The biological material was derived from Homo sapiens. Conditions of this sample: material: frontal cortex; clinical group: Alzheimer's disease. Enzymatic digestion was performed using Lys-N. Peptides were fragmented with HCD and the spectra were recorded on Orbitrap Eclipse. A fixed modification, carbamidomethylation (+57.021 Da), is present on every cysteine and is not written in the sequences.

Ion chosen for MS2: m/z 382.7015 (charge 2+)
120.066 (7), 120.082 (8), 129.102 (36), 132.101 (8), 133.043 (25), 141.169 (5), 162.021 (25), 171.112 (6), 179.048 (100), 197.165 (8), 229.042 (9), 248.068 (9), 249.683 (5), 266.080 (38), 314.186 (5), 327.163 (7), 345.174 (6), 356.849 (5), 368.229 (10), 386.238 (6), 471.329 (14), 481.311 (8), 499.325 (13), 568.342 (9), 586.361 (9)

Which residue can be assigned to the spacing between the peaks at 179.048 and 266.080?
The peaks are 87.032 apart, matching serine (S) with residue mass 87.032.

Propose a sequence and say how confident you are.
{"KLGSISC": 0.98}

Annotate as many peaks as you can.
| m/z | ion |
|---|---|
| 133.043 | immonium C(cam) |
| 171.112 | internal-LG |
| 179.048 | y1 |
| 248.068 | y2-18 |
| 266.080 | y2 |
| 345.174 | internal-GSIS |
| 368.229 | b4-18 |
| 386.238 | b4 |
| 471.329 | a5 |
| 481.311 | b5-18 |
| 499.325 | b5 |
| 568.342 | b6-18 |
| 586.361 | b6 |